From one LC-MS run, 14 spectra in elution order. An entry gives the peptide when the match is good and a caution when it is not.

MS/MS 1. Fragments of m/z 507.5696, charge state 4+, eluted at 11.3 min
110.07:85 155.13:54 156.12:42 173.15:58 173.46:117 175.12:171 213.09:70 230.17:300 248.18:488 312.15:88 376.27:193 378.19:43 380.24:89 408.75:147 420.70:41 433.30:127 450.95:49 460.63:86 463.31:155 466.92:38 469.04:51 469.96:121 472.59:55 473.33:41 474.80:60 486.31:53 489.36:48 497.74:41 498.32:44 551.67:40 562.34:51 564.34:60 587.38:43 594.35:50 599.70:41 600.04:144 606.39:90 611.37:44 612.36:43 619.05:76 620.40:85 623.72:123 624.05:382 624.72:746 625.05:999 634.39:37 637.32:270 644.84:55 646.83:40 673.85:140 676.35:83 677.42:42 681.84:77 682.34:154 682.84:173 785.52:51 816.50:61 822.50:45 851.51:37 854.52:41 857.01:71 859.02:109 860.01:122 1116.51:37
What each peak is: 110.07 imm(H); 230.17 intact tag; 376.27 y1; 408.75 b3^2; 469.96 b6^3; 587.38 b4^2; 606.39 y6^2; 620.40 y3; 816.50 b3; 854.52 y5
Candidate peptides:
1. [TMT6plex]-K[TMT6plex]GD[Carbamidomethyl]K[TMT6plex]PHLMK[TMT6plex] 0.40
Precursor neutral mass: 2026.249 Da

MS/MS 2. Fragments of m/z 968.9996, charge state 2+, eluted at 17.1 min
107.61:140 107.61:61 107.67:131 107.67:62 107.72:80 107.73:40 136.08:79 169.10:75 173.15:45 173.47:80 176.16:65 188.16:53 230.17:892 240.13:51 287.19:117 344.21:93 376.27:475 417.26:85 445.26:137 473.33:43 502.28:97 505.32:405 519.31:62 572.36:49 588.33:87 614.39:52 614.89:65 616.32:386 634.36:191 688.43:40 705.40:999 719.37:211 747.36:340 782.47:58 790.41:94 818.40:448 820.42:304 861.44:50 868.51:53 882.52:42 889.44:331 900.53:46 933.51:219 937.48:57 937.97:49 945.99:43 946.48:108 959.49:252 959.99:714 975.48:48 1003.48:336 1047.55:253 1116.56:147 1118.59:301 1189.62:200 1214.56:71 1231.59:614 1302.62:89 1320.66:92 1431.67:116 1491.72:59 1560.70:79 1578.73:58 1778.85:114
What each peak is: 230.17 intact tag; 287.19 b1; 344.21 b2; 376.27 y1; 417.26 a3; 445.26 b3; 502.28 b4; 505.32 y2; 588.33 a5; 616.32 b5; 634.36 y3; 705.40 y4; 719.37 a6; 747.36 b6; 790.41 a7; 818.40 b7; 820.42 y5; 861.44 a8; 889.44 b8; 933.51 y6; 959.49 precursor-H2O^2; 959.99 precursor-NH3^2; 1003.48 b9; 1047.55 y7; 1116.56 b10; 1118.59 y8; 1189.62 y9; 1214.56 b11-NH3; 1231.59 b11; 1302.62 b12; 1320.66 y10; 1431.67 b13; 1491.72 y12; 1560.70 b14
Candidate peptides:
1. [TMT6plex]-GGTGNMAANLDAEEK[TMT6plex] picked at isotope +1 0.99
Theoretical neutral mass: 1934.9773 Da; Protein match: Uncharacterized protein (CTHT_0053670, G0SBI2); Precursor neutral mass: 1935.985 Da (M+1 peak); Order taken from the database: none

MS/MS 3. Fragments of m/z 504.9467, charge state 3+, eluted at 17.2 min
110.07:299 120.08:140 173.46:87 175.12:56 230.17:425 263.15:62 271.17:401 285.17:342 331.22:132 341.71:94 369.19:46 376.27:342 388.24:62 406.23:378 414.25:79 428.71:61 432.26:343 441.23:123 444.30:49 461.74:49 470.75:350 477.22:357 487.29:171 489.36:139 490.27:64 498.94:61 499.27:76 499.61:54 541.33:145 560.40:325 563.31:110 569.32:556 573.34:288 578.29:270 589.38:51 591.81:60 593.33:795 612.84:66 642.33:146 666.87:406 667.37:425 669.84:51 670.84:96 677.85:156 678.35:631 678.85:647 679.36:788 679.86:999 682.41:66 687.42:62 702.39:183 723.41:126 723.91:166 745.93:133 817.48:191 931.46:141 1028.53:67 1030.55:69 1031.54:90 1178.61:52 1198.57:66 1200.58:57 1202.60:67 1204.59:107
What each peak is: 230.17 intact tag; 331.22 b1; 376.27 y1; 406.23 y5^2; 444.30 b2; 461.74 y6-H2O^2; 470.75 y6^2; 489.36 y2; 498.94 precursor-H2O^3; 499.27 precursor-NH3^3; 560.40 y3; 573.34 b3; 591.81 y8^2; 702.39 b4
Candidate peptides:
1. [TMT6plex]-TLEENDALK[TMT6plex], carrying a sodium ion in place of a proton (+21.982 Da) at an undetermined site 0.90
Protein match: ATP synthase subunit alpha (CTHT_0073120, G0SHR7); Precursor neutral mass: 1511.818 Da

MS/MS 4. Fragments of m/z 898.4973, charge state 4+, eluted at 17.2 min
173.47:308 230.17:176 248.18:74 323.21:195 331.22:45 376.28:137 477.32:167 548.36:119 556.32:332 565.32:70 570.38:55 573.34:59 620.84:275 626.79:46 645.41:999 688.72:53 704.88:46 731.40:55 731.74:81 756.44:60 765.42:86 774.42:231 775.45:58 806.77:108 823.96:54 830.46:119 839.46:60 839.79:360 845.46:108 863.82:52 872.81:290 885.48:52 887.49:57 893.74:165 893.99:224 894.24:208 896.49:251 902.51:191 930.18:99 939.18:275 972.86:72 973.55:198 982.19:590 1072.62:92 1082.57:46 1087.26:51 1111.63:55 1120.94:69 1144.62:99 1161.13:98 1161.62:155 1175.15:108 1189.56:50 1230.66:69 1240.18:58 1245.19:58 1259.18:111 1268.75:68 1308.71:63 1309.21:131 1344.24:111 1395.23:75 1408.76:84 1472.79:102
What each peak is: 230.17 intact tag; 323.21 y4^2; 331.22 b1; 376.28 y1; 477.32 y2; 548.36 y3; 556.32 b8^2; 573.34 b3; 620.84 b9^2; 645.41 y4; 704.88 b11^2; 731.40 b16^3; 731.74 b16^3 M+1; 756.44 y5-H2O; 774.42 b17^3; 806.77 b18^3; 839.79 b19^3; 872.81 b20^3; 885.48 y6-NH3; 893.74 precursor-NH3^4; 893.99 precursor-NH3^4 M+1; 894.24 precursor-NH3^4 M+2; 896.49 b21^3; 902.51 y6; 939.18 b22^3; 973.55 y7; 982.19 b23^3; 1072.62 y8; 1111.63 b8; 1161.13 b17^2; 1161.62 b17^2 M+1; 1175.15 y18^2; 1230.66 y19-H2O^2; 1259.18 b19^2; 1268.75 y10; 1308.71 b20^2; 1309.21 b20^2 M+1; 1344.24 b21^2; 1408.76 b11; 1472.79 b23^2
Candidate peptides:
1. [TMT6plex]-TLEPVRADEPAPAK[TMT6plex]EEEPVVAQEPATK[TMT6plex] picked at isotope +2 0.99
Theoretical neutral mass: 3587.9655 Da; Protein match: Uncharacterized protein (CTHT_0052820, G0SDS5); Precursor neutral mass: 3589.960 Da (M+2 peak); Order taken from the database: L2-E3, P4-D8, P10-A11, P12-E16

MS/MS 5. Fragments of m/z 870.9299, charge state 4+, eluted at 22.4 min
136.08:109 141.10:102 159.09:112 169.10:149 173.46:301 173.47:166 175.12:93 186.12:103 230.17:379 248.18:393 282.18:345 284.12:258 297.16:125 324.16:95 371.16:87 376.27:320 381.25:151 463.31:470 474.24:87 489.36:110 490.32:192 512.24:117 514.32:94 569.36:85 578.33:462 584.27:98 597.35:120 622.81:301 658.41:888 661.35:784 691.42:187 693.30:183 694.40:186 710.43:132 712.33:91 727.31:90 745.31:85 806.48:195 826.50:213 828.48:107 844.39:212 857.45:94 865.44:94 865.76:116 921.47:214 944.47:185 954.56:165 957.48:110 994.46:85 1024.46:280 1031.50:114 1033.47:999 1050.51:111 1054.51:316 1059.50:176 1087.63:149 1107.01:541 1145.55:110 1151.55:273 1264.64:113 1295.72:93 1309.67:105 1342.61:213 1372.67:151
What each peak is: 230.17 intact tag; 284.12 int PGE; 371.16 int PGES; 376.27 y1; 463.31 y2; 514.32 b4; 578.33 y3; 584.27 int PGESNV; 597.35 b5-CH4SO; 661.35 b5; 691.42 y4; 921.47 y6; 944.47 b8; 1031.50 b9; 1050.51 y7; 1054.51 y17^2; 1145.55 b10; 1151.55 y8; 1264.64 y9; 1372.67 b12
Candidate peptides:
1. [TMT6plex]-VAGGM[Oxidation]PGESNVQPPC[Carbamidomethyl]TSTTVITEDDLDSK[TMT6plex] picked at isotope +1 0.99
Theoretical neutral mass: 3478.6849 Da; Protein match: Serine/threonine-protein phosphatase (CTHT_0002040, G0RZ82); Precursor neutral mass: 3479.690 Da (M+1 peak); Order taken from the database: V1-G4, P6-E8, V11-Q12, P13-V20

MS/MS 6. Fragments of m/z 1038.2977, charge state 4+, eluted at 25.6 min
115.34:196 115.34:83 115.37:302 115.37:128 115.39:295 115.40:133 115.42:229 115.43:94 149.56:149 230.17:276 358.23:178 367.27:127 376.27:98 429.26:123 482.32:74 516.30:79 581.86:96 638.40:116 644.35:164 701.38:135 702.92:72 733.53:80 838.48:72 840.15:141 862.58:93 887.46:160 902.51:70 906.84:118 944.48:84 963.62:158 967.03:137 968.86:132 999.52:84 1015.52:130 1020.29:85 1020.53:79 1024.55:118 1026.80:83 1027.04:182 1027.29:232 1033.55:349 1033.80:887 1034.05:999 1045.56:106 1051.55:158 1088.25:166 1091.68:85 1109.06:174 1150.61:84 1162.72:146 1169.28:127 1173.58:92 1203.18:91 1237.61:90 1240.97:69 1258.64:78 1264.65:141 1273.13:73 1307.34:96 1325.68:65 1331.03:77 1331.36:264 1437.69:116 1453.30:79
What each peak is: 230.17 intact tag; 358.23 b1; 367.27 y2^2; 376.27 y1; 429.26 b2; 482.32 y4^2; 516.30 b3; 581.86 y6^2; 638.40 y7^2; 644.35 b4; 701.38 b5; 702.92 y8^2; 733.53 y2; 838.48 y11^2; 840.15 y16^3; 862.58 y3; 887.46 b6; 902.51 y12^2; 906.84 y18^3; 944.48 b7; 963.62 y4; 967.03 y13^2; 968.86 y20^3; 1015.52 b8; 1024.55 y14^2; 1033.55 precursor-H2O^4; 1033.80 precursor-NH3^4; 1034.05 precursor-NH3^4 M+1; 1045.56 y22^3; 1051.55 b16^2; 1088.25 y24^3; 1091.68 y5; 1109.06 b17^2; 1162.72 y6; 1169.28 y26^3; 1173.58 b18^2; 1203.18 y15^2; 1237.61 b19^2; 1240.97 y28^3; 1258.64 b29^3; 1264.65 y29^3; 1273.13 b20^2; 1437.69 b23^2
Candidate peptides:
1. [TMT6plex]-QASQGWGATEGEAELK[TMT6plex]DEQAAEEIAQTEK[TMT6plex]K[TMT6plex] picked at isotope +1 0.99
Theoretical neutral mass: 4148.1685 Da; Protein match: Hyaluronan/mRNA-binding protein domain-containing protein (CTHT_0022330, G0S428); Precursor neutral mass: 4149.162 Da (M+1 peak); Order taken from the database: T9-E10, G11-E12, A13-E14, A21-E22

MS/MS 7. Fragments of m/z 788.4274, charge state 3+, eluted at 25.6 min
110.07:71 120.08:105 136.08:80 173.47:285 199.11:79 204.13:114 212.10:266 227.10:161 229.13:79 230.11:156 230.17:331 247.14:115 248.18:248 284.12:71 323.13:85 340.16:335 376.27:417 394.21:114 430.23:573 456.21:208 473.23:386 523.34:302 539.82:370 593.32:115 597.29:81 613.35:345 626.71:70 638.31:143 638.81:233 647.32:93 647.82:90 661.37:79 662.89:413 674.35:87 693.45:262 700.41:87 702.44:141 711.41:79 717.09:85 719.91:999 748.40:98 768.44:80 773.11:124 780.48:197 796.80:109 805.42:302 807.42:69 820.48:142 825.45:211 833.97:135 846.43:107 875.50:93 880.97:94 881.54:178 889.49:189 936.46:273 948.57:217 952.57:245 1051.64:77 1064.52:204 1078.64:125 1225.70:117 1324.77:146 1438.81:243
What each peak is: 120.08 imm(F); 230.17 intact tag; 376.27 y1; 523.34 y2; 661.37 b5; 693.45 y4; 748.40 b6; 780.48 y5; 805.42 b7; 952.57 y7; 1051.64 y8
Candidate peptides:
1. [TMT6plex]-GVSSTSGM[Oxidation]QQTVATSGLFK[TMT6plex] picked at isotope +3 0.98
Theoretical neutral mass: 2359.2459 Da; Protein match: Diphosphomevalonate decarboxylase (CTHT_0020910, G0S3G3); Precursor neutral mass: 2362.260 Da (M+3 peak); Order taken from the database: G1-T5, M8-T11, A13-T14, G16-L17

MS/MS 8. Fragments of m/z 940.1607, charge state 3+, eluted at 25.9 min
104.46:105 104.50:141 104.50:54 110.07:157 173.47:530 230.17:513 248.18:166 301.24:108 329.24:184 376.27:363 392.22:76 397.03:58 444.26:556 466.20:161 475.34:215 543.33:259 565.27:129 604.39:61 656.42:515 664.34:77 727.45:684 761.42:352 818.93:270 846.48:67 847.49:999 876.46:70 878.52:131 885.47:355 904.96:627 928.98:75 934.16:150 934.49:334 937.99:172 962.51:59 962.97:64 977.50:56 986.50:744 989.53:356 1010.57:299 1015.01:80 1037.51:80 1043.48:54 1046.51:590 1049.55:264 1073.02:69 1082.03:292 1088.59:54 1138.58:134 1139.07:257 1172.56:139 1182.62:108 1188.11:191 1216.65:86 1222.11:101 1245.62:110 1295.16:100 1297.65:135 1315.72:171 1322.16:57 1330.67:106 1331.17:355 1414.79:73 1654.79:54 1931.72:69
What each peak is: 230.17 intact tag; 301.24 a1; 329.24 b1; 376.27 y1; 444.26 b2; 475.34 y2; 543.33 b3; 604.39 y3; 656.42 b4; 727.45 b5; 761.42 y9^2; 818.93 y10^2; 847.49 y5; 885.47 b13^2; 904.96 y12^2; 928.98 b14^2; 934.16 precursor-H2O^3; 934.49 precursor-NH3^3; 962.51 y6; 977.50 b15-H2O^2; 986.50 b15^2; 1010.57 b8; 1015.01 b16^2; 1037.51 y15-H2O^2; 1046.51 y15^2; 1049.55 y7; 1073.02 y16-H2O^2; 1082.03 y16^2; 1138.58 y17^2; 1139.07 y17^2 M+1; 1172.56 b18^2; 1182.62 b10; 1188.11 y18^2; 1222.11 b19^2; 1245.62 y19^2; 1297.65 b11
Candidate peptides:
1. [TMT6plex]-VDVLAPADGDDK[TMT6plex]DSN[Deamidated]GWEVK[TMT6plex] 0.99
Theoretical neutral mass: 2817.4641 Da; Protein match: ER membrane protein complex subunit 7 beta-sandwich domain-containing protein (CTHT_0008590, G0S035); Precursor neutral mass: 2817.460 Da; Order taken from the database: P6-D8, G9-D10, K12-D13

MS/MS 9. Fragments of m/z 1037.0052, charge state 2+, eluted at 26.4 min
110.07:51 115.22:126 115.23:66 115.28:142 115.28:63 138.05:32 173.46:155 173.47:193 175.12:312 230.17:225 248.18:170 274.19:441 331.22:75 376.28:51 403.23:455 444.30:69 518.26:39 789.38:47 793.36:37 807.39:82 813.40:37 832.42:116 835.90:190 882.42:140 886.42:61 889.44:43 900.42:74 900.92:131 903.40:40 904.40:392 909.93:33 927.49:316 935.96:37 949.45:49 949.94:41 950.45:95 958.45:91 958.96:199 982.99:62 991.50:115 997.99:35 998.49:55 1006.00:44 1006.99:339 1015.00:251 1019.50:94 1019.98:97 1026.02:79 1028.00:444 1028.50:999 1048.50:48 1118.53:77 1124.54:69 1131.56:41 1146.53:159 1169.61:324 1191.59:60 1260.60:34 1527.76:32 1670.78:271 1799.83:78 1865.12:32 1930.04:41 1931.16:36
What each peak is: 175.12 y1; 230.17 intact tag; 274.19 y2; 331.22 b1; 403.23 y3; 444.30 b2; 518.26 y4; 813.40 y7-NH3; 904.40 b5; 927.49 y8; 1028.00 precursor-H2O^2; 1028.50 precursor-NH3^2; 1118.53 a7; 1146.53 b7; 1169.61 y10; 1670.78 b12; 1799.83 b13
Candidate peptides:
1. [TMT6plex]-TIYC[Carbamidomethyl]DLEPNVVDEVR with a sodium ion in place of a proton (+21.982 Da); the site is not settled 0.90
Protein match: Tubulin alpha chain (CTHT_0015250, G0S1Y1); Precursor neutral mass: 2071.996 Da

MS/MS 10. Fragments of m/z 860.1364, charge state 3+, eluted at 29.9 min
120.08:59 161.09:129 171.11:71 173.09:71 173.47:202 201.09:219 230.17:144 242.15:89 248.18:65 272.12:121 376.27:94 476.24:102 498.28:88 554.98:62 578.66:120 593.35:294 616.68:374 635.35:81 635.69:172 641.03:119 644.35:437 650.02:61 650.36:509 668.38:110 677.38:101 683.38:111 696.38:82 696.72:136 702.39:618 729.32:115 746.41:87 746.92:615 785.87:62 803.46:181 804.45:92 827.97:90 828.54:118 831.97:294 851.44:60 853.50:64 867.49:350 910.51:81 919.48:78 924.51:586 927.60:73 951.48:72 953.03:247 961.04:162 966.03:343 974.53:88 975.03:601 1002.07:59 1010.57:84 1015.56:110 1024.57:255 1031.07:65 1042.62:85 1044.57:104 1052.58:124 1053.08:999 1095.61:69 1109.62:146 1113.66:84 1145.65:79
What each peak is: 230.17 intact tag; 593.35 b3; 804.45 b5; 828.54 y8; 927.60 y9; 951.48 b6; 1042.62 y10; 1113.66 y11
Candidate peptides:
1. [TMT6plex]-TYVPNM[Oxidation]IGGASQADVGILVISAR picked at isotope +1 0.85
Theoretical neutral mass: 2576.3835 Da; Protein match: Elongation factor 1-alpha (CTHT_0042620, G0SAK6); Precursor neutral mass: 2577.387 Da (M+1 peak); Order taken from the database: T1-V3, P4-N5, I7-Q12, G16-R23

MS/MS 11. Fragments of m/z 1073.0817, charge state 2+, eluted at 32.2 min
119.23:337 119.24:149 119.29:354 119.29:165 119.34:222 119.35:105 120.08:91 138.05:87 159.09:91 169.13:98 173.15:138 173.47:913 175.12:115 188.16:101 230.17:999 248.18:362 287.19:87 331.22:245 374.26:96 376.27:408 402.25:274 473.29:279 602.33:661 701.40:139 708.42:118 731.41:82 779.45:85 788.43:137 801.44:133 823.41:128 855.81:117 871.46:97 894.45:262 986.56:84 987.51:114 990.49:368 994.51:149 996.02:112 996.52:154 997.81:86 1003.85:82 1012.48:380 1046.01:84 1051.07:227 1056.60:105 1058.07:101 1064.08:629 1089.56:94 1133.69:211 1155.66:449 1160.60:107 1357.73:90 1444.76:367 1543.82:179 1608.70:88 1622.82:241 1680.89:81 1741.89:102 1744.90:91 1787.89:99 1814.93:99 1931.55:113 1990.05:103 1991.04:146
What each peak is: -
Candidate peptides: unidentified
Precursor neutral mass: 2144.149 Da

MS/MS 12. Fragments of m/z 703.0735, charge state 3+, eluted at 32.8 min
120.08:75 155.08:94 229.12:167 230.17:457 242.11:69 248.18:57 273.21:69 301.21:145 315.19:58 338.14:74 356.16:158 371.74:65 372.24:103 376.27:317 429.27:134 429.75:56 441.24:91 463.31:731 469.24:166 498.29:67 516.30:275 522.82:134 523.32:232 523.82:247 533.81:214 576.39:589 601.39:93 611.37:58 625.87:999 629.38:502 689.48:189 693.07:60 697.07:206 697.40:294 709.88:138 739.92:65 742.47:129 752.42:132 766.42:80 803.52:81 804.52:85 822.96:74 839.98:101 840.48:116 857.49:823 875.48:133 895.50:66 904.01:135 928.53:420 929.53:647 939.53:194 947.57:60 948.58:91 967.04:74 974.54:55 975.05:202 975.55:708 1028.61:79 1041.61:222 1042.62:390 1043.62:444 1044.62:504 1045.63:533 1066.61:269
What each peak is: -
Candidate peptides: no confident match
Precursor neutral mass: 2106.199 Da

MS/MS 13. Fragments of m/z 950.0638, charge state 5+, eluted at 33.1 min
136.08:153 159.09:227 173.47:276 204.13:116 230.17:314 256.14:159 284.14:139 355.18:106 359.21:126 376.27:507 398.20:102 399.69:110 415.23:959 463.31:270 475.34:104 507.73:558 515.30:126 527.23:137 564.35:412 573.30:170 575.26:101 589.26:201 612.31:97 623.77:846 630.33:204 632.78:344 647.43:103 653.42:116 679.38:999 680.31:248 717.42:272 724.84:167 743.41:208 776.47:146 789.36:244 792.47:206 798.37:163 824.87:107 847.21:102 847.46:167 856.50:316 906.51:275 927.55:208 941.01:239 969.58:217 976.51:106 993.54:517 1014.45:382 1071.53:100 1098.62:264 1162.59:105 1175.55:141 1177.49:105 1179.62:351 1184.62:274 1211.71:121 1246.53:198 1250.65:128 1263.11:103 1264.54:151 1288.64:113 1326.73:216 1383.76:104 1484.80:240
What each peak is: 136.08 imm(Y); 159.09 imm(W); 230.17 intact tag; 256.14 int PW-CO; 284.14 int PW; 355.18 int PWA; 376.27 y1; 399.69 b5^2; 463.31 y2; 507.73 b7^2; 564.35 y3; 589.26 b8^2; 612.31 b3; 623.77 b9-H2O^2; 632.78 b9^2; 679.38 y4; 680.31 b10-H2O^2; 724.84 b11^2; 789.36 b12^2; 792.47 y5; 798.37 b5; 824.87 b13^2; 906.51 y6; 976.51 y7-NH3; 993.54 y7; 1014.45 b7; 1162.59 y8-NH3; 1179.62 y8; 1246.53 b9-H2O; 1250.65 y9; 1264.54 b9
Candidate peptides:
1. [TMT6plex]-HMNADTDYSIAEAAFNK[TMT6plex]GETAMTIN[Deamidated]GPWAWSNIDTSK[TMT6plex] 0.45
2. [TMT6plex]-HMNADTDYSIAEAAFN[Deamidated]K[TMT6plex]GETAMTINGPWAWSNIDTSK[TMT6plex] 0.40
Protein match: Maltose/maltodextrin-binding periplasmic protein (malE, P0AEX9); Precursor neutral mass: 4745.283 Da

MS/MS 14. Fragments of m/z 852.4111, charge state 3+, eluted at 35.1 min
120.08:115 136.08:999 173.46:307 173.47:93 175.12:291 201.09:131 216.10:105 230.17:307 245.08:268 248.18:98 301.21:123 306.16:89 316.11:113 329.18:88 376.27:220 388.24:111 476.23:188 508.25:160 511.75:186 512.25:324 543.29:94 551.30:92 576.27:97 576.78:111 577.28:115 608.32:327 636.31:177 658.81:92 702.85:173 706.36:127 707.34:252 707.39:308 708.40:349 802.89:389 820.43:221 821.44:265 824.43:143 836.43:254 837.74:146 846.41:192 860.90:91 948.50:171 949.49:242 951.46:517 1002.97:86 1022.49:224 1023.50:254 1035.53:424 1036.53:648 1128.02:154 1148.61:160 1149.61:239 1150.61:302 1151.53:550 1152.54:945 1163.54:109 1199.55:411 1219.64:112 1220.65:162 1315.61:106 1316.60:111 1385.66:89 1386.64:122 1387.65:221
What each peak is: -
Candidate peptides: unknown
Precursor neutral mass: 2554.211 Da

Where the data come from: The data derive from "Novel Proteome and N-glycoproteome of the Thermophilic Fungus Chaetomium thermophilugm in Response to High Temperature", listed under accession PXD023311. Material from Thermochaetoides thermophila was analysed. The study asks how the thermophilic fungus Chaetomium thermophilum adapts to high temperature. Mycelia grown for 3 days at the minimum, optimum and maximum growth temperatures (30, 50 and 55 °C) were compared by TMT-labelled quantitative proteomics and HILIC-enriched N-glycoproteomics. Recorded for this sample: strain: CGMCC 3.17990; material: mycelium; medium: CCM medium; time: 3 days growth; temperature: 30, 50 and 55 °C mixed in one TMT set; fraction: 5. Digest: trypsin. Spectra were recorded on Q Exactive Plus using HCD fragmentation.